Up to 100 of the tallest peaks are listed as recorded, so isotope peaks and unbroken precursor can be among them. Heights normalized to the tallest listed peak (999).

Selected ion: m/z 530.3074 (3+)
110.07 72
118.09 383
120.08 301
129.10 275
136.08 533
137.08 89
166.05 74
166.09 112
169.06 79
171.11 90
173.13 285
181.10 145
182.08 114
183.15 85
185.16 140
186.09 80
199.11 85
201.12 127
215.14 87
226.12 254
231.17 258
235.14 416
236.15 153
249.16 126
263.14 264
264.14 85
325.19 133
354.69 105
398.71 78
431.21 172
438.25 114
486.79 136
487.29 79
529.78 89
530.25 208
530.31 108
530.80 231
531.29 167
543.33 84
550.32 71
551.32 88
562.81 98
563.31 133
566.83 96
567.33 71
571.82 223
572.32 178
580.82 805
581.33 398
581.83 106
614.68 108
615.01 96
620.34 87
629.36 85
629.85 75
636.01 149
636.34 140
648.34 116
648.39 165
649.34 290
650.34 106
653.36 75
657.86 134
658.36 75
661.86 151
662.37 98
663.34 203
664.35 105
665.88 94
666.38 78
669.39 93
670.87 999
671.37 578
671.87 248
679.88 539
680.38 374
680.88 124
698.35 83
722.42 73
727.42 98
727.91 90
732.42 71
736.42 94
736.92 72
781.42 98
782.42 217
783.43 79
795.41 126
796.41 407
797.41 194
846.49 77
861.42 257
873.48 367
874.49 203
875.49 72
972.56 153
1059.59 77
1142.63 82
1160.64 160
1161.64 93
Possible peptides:
  YTRKVPQVSTPTLV (prob. 99%)
Mods: none; Molecular formula: C72H121N19O21; Calculated mass: 1587.8984 Da; Precursor mass error: +1.2 ppm; Intensity explained: 41%; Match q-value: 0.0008; Protein match: Albumin (ALB, P02769); Species: Bos taurus; Observed mass: 1587.900 Da; Order not shown by the fragments: Y1-V8
Annotation:
mz,ion
118.09,y1
136.08,immonium Y
137.08,immonium Y isotope
231.17,y2
325.19,int(VPQ)
486.79,b8 2+
487.29,b8 2+ isotope
571.82,b10-H2O 2+
572.32,b10-H2O 2+ isotope
580.82,b10 2+
581.33,b10 2+ isotope
581.83,b10 2+ 2nd isotope
620.34,b11-H2O 2+
629.36,b11 2+
629.85,b11 2+ isotope
670.87,b12-H2O 2+
671.37,b12-H2O 2+ isotope
671.87,b12-H2O 2+ 2nd isotope
679.88,b12 2+
680.38,b12 2+ isotope
680.88,b12 2+ 2nd isotope
736.42,b13 2+
736.92,b13 2+ isotope
972.56,b8
1059.59,b9
1142.63,b10-H2O
1160.64,b10
1161.64,b10 isotope
Probable second peptide in the scan: TVYM[Oxidation]GKVTF, charge 2, m/z 531.27; its peaks: y1 166.09, b2 201.12, y5 551.32, y6 698.35, b7 795.41, y7 861.42

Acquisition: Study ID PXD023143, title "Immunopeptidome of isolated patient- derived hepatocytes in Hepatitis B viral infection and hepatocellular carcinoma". The sample originates from Homo sapiens. Experimental condition: extract: HLA-I bound peptides (immunoprecipitation). Was there a digestion step? No, the peptides were measured without protease treatment. The fragmentation method was HCD, and the measurements were made on Orbitrap Fusion Lumos.